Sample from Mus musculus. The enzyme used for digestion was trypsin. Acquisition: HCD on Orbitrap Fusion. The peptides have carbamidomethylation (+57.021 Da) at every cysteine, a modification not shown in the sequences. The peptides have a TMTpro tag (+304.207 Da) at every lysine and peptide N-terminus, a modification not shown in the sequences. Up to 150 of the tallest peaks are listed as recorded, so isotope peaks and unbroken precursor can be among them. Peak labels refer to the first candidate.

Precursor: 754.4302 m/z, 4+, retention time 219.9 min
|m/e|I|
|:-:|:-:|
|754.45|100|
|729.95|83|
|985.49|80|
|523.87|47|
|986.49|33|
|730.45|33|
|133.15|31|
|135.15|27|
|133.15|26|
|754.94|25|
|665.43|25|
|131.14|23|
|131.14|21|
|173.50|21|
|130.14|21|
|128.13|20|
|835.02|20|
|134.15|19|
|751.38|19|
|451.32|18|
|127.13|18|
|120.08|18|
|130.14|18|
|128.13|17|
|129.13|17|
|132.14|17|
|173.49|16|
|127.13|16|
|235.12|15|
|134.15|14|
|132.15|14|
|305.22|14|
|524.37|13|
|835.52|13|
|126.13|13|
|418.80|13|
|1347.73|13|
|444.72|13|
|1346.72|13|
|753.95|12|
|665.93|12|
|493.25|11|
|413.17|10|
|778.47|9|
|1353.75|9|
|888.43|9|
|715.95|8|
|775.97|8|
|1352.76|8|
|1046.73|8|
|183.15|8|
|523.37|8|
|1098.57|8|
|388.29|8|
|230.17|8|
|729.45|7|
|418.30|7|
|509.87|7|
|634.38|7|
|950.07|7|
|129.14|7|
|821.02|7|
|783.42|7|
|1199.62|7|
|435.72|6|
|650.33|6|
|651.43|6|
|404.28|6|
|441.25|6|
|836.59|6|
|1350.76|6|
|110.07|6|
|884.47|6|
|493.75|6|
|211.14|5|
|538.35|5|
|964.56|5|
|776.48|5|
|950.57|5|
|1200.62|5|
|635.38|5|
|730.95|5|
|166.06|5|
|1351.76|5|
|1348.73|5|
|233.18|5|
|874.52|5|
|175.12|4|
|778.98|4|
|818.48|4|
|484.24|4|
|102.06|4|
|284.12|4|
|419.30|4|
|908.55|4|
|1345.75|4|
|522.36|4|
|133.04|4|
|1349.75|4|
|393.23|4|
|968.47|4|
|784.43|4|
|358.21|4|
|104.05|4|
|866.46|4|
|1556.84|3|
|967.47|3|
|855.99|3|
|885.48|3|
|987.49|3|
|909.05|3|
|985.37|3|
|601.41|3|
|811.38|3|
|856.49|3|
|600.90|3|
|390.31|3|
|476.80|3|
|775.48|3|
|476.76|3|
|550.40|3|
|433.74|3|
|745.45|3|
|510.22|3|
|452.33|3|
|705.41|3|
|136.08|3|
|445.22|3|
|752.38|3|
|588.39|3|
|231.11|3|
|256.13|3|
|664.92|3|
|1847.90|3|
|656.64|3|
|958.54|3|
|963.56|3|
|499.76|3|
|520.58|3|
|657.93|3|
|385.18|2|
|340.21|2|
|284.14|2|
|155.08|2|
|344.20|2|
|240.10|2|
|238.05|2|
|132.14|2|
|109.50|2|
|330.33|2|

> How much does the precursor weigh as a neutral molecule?
3013.692 Da, the result of (m/z minus 1.00728) times 4.

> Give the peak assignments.
ion	m/z
y1	175.12
y3	393.23
y5	650.33
y6	751.38
y7	888.43
y7(2+)	444.72
y8	985.49
y8(2+)	493.25
y9	1098.57
y10	1199.62
y13	1556.84
b1	404.28
b2	836.59
b2(2+)	418.80
b4	1046.73
b4(2+)	523.87
b6(2+)	600.90
b7(2+)	665.43
b8(2+)	729.95
b9(2+)	778.47
b10(2+)	835.02
b11(2+)	908.55
y7-H2O(2+)	435.72
y8-H2O	967.47
y8-NH3	968.47
y8-H2O(2+)	484.24
b12-H2O(2+)	950.07
internal PG	155.08
internal PL-CO	183.15
internal PL	211.14
internal PH	235.12
internal PGE	284.12
internal PLF	358.21
internal PGEE	413.17
internal PGEEP	510.22
imm E	102.06
imm H	110.07
imm F	120.08
intact tag	305.22
reporter	126.13
reporter	127.13
reporter	127.13
reporter	128.13
reporter	128.13
reporter	129.13
reporter	129.14
reporter	130.14
reporter	130.14
reporter	131.14
reporter	131.14
reporter	132.14
reporter	132.14
reporter	132.15
reporter	133.15
reporter	133.15
reporter	134.15
reporter	134.15
reporter	135.15
b2(2+) isotope	419.30
y7(2+) isotope	445.22
y8(2+) isotope	493.75
b4(2+) isotope	524.37
b6(2+) isotope	601.41
b7(2+) isotope	665.93
b8(2+) isotope	730.45
b8(2+) 2nd isotope	730.95
y6 isotope	752.38
b9(2+) isotope	778.98
b10(2+) isotope	835.52
b11(2+) isotope	909.05
b12-H2O(2+) isotope	950.57
y8 isotope	986.49
y8 2nd isotope	987.49
y10 isotope	1200.62

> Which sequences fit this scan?
VKPLPGEEPLFTIPHTQEAFR
P(correct): 0.99

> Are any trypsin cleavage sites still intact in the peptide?
None were missed.